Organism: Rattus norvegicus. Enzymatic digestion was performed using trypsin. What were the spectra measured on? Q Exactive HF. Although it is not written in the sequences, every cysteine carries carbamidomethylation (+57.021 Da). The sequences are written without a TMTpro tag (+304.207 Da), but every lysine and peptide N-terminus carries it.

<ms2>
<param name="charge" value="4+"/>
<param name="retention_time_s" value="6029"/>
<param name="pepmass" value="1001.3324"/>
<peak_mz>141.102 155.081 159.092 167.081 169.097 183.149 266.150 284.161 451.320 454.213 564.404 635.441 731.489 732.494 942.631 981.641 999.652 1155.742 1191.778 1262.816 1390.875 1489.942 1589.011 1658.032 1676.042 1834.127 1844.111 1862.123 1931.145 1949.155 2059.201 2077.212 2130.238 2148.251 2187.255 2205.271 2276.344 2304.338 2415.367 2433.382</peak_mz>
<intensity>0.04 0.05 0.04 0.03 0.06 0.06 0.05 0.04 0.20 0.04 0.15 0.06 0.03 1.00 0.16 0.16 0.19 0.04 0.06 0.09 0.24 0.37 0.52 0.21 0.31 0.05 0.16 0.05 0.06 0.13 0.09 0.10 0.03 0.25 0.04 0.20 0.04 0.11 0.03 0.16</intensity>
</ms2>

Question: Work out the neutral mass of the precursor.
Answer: Evaluating 4 × (m/z − 1.00728) gives 4001.300 Da.

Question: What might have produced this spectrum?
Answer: MLKPLAQVVSWSQAGVEPSVMGVGPIPAIK
How sure: almost certain

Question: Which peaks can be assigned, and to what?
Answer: y1 at 451.320, y2 at 564.404, y3 at 635.441, y4 at 732.494, y6 at 942.631, y7 at 999.652, y9 at 1155.742, b3 at 981.641, b5 at 1191.778, b6 at 1262.816, b7 at 1390.875, b8 at 1489.942, b9 at 1589.011, b10 at 1676.042, b11 at 1862.123, b12 at 1949.155, b13 at 2077.212, b14 at 2148.251, b15 at 2205.271, b16 at 2304.338, b17 at 2433.382, b10-H2O at 1658.032, b11-H2O at 1844.111, b12-H2O at 1931.145, b13-H2O at 2059.201, b14-H2O at 2130.238, b15-H2O at 2187.255, b17-H2O at 2415.367, a11 at 1834.127, a16 at 2276.344, internal PA-CO at 141.102, internal GP at 155.081, internal PA at 169.097, internal PSV-H2O at 266.150, internal PSV at 284.161, imm. W at 159.092

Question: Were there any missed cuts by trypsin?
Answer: It has none.

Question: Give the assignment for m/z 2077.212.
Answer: What appears at m/z 2077.212 is b13, namely the first 13 residues (MLKPLAQVVSWSQ), charge 1+.

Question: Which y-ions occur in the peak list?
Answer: y1, y2, y3, y4, y6, y7 and y9.